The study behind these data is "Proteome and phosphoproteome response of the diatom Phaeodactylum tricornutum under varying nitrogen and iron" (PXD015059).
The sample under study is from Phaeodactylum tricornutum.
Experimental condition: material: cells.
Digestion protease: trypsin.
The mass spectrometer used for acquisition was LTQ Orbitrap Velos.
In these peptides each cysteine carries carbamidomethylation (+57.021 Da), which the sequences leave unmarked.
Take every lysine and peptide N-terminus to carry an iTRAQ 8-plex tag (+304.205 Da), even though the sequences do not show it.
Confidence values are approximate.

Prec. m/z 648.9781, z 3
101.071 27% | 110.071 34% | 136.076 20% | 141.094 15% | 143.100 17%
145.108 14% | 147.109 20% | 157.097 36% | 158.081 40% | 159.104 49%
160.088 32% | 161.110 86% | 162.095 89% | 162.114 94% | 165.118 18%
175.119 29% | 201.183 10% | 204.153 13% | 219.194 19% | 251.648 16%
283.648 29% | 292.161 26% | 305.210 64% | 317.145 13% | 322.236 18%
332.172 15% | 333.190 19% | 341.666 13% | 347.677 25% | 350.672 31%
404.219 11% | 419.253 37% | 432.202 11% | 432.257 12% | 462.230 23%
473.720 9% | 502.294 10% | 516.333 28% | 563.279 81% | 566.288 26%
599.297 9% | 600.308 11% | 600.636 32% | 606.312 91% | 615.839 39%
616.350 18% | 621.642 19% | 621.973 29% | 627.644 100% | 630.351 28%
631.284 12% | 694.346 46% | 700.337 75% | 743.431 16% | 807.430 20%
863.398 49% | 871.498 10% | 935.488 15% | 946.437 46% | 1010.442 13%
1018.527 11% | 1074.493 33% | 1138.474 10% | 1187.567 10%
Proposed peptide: NM[Oxidation]QLQM[Oxidation]YHTEASR 0.99
Mods: oxidation on M2 and oxidation on M6
Elemental formula: C73[13C]7H129N24[15N]O27S2
Calculated monoisotopic mass: 1943.9136 Da
Measured neutral mass: 1943.912 Da
Fragment assignments: 101.071 (imm(Q)); 110.071 (imm(H)); 136.076 (imm(Y)); 175.119 (y1); 305.210 (intact tag); 333.190 (y3); 341.666 (y6-H2O++); 350.672 (y6++); 419.253 (b1); 432.202 (y7++); 462.230 (y4); 502.294 (b2-CH4SO); 563.279 (y5); 566.288 (b2); 627.644 (precursor-CH4SO+++); 630.351 (b3-CH4SO); 694.346 (b3); 700.337 (y6); 743.431 (b4-CH4SO); 807.430 (b4); 863.398 (y7); 935.488 (b5); 946.437 (y8-CH4SO); 1010.442 (y8); 1018.527 (b6-CH4SO); 1074.493 (y9-CH4SO)